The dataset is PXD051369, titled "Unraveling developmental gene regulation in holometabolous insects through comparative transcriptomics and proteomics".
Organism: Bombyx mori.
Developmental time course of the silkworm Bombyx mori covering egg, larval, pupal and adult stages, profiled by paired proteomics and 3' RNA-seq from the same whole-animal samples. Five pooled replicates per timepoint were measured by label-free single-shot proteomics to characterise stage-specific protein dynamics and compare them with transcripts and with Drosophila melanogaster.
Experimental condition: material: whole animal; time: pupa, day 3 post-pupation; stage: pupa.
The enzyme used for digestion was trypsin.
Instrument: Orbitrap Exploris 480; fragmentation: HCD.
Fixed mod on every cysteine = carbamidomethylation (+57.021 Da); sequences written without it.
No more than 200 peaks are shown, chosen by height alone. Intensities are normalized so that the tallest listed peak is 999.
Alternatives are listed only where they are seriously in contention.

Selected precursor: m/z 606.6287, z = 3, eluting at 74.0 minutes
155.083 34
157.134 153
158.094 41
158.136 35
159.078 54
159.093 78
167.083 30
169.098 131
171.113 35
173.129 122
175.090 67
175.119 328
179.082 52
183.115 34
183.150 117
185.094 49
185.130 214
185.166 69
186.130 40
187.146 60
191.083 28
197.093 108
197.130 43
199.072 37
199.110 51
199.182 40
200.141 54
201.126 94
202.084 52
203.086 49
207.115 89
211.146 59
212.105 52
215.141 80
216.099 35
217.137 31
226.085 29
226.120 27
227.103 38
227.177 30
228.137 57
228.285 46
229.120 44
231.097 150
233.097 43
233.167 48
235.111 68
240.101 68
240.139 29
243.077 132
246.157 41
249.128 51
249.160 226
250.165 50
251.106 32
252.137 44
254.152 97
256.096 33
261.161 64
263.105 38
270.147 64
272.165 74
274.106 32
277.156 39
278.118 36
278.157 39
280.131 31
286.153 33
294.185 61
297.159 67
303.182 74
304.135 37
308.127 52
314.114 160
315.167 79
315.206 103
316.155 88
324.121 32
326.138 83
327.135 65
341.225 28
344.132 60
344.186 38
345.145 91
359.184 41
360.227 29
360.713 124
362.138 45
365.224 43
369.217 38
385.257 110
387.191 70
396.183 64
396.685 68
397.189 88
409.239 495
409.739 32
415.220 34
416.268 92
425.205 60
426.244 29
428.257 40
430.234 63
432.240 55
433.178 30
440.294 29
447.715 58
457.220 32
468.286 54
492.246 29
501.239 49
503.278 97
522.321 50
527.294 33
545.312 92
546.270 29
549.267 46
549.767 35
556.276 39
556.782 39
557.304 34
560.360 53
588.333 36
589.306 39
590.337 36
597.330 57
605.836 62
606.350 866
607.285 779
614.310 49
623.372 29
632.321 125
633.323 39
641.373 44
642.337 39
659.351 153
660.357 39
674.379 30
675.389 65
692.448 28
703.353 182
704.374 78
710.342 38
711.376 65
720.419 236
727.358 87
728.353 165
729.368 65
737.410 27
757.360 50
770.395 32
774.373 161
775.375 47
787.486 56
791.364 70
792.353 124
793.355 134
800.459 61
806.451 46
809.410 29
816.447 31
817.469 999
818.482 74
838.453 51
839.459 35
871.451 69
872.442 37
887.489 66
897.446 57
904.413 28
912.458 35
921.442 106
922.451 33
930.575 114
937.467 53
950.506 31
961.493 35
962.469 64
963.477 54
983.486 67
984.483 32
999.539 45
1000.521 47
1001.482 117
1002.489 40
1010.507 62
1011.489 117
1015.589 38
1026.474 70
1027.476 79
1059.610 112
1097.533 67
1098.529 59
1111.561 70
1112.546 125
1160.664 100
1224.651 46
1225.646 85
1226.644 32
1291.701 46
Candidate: APTVVENADFDNELQR (near certain)
Chemical formula: C77H120N22O29
Monoisotopic mass: 1816.8592 Da
Precursor mass error: +2.8 ppm
Bonds covered: 13 of 15
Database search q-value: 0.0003
Protein match: Laminin subunit gamma-1 (A0A8R2ALQ3)
Position in protein: 1065-1080
Protein's organism: Bombyx mori
Measured neutral mass: 1816.864 Da
Explained peaks: 175.12 is y1; 774.37 is y6; 659.35 is y5; 169.10 is b2; 921.44 is y7; 545.31 is y4; 416.27 is y3; 1027.48 is b10-NH3; 303.18 is y2; 1026.47 is b10-H2O; 711.38 is b7; 270.15 is b3; 897.45 is b9; 597.33 is b6; 468.29 is b5; 757.36 is y6-NH3; 775.38 is y6 M+1; 252.14 is b3-H2O; 158.09 is y1-NH3; 642.34 is y5-NH3; 660.36 is y5 M+1; 369.22 is b4; 527.29 is y4-H2O; 922.45 is y7 M+1; 286.15 is y2-NH3; 440.29 is a5; 904.41 is y7-NH3
Apparently also in the isolation window: AASDIAMTELPPTHPIR, 3+, precursor 607.32. Ions: 345.15 is b4; 385.26 is y3; 522.32 is y4; 623.37 is y5; 720.42 is y6; 1059.61 is y9; 1291.70 is y11